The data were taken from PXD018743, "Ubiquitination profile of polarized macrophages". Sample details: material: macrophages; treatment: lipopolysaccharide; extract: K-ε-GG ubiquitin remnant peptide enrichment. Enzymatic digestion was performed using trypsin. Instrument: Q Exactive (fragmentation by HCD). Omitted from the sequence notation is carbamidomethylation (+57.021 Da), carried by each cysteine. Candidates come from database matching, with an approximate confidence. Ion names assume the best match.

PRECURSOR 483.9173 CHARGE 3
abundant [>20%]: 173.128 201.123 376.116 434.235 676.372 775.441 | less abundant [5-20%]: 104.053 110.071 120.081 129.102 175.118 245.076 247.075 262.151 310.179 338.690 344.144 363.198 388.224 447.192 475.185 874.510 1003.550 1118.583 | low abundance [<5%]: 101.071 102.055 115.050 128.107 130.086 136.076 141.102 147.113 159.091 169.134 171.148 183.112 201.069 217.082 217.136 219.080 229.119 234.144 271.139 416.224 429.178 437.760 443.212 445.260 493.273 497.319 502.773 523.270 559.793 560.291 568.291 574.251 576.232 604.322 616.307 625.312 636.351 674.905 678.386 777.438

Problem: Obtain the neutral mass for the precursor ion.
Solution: M = (m/z − 1.00728) × 3 = 1448.730 Da.

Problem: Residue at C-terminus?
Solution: Arginine (R)

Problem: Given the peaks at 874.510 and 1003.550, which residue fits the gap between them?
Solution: The spacing of 129.040 matches glutamate (E), whose residue mass is 129.043.

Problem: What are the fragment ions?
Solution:
175.118: y1 +R
262.151: y2 +S
363.198: y3 +T
434.235: y4 +A
676.372: y5 +K(gg)
338.690: y5^2+
775.441: y6 +V
388.224: y6^2+
874.510: y7 +V
437.760: y7^2+
1003.550: y8 +E
1118.583: y9 +D
559.793: y9^2+
625.312: y10^2+ +M
201.123: b2 +SL
447.192: b4 +MD
576.232: b5 +E
416.224: y4-H2O
493.273: y8-H2O^2+
616.307: y10-H2O^2+
183.112: b2-H2O
429.178: b4-H2O
173.128: a2
217.082: int DE-CO
219.080: int MD-CO
229.119: int EV
245.076: int DE
247.075: int MD
344.144: int DEV
376.116: int MDE
443.212: int DEVV
475.185: int MDEV
102.055: immonium E
104.053: immonium M
560.291: y9^2+ M+1

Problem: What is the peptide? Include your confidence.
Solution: SLMDEVVK(gg)ATSR
Estimated confidence: 0.99

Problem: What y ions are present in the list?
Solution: y1, y2, y3, y4, y5, y6, y7, y8, y9 and y10.

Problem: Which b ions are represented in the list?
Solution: b2, b4 and b5.

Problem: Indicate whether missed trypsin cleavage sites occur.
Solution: No, none.

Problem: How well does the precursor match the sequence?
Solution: m/z (calc) = 483.9171; error = +0.5 ppm.